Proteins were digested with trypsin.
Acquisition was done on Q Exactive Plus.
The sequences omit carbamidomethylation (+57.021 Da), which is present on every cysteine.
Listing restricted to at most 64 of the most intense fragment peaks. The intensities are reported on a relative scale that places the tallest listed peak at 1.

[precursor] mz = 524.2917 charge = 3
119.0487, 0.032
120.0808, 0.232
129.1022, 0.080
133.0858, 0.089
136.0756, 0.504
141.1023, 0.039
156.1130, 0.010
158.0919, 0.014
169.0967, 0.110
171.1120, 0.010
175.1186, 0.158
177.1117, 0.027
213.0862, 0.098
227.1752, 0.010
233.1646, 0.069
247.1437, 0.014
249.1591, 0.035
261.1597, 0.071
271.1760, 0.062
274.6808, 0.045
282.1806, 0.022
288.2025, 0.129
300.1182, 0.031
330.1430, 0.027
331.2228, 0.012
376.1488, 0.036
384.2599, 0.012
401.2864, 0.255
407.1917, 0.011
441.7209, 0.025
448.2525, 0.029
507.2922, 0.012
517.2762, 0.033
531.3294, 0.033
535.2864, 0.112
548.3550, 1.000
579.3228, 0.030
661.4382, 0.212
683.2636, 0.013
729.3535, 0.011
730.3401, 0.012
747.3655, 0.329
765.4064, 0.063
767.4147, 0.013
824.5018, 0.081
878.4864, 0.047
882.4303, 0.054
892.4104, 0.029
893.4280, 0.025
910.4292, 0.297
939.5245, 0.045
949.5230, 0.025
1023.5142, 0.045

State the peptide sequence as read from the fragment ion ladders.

The neutral mass is 1569.853 Da for the 3+ precursor at m/z 524.2917.

For the y series, read from the C-terminus and start from water plus a proton (19.018):
y1 175.1186: +156.1008 = R
y2 288.2025: +113.0839 = L/I
y3 401.2864: +113.0839 = L/I
y4 548.3550: +147.0686 = F
y5 661.4382: +113.0832 = L/I
y6 824.5018: +163.0636 = Y
y7 939.5245: +115.0227 = D
From: last y ion; to: whole peptide (MH+); difference: 631.34 = an unread stretch

Reading from the N-terminal end, the b series starts at a proton (1.007):
b 448.2525: +447.2452 = an unread stretch
b 535.2864: +87.0339 = S
b 747.3655: +212.0791 = a mass that would fit D + P
b 910.4292: +163.0637 = Y
b 1023.5142: +113.0850 = L/I

From b 535.2864, y 939.5245 and the neutral mass: 97.06 = P

These singly charged ions give only part of the sequence: {447.2452}SPDYLFLLR. I and L are not distinguished.

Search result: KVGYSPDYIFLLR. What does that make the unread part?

The gap of 447.2452 is KVGY, calculated 447.248.
Total: 1569.856 Da calculated, 1569.853 Da from the precursor.

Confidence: 99%
Matched peaks:
mz,ion
175.12,y1
288.20,y2
401.29,y3
548.36,y4
274.68,y4²⁺
661.44,y5
331.22,y5²⁺
824.50,y6
939.52,y7
448.25,b4
535.29,b5
747.37,b7
910.43,b8
1023.51,b9
158.09,y1-NH3
271.18,y2-NH3
384.26,y3-NH3
531.33,y4-NH3
517.28,b5-H2O
729.35,b7-H2O
730.34,b7-NH3
892.41,b8-H2O
507.29,a5
882.43,a8
213.09,internal-PD
227.18,internal-LL
233.16,internal-IF-CO
261.16,internal-IF
300.12,internal-SPD
376.15,internal-PDY
407.19,internal-VGYS
120.08,imm(F)
136.08,imm(Y)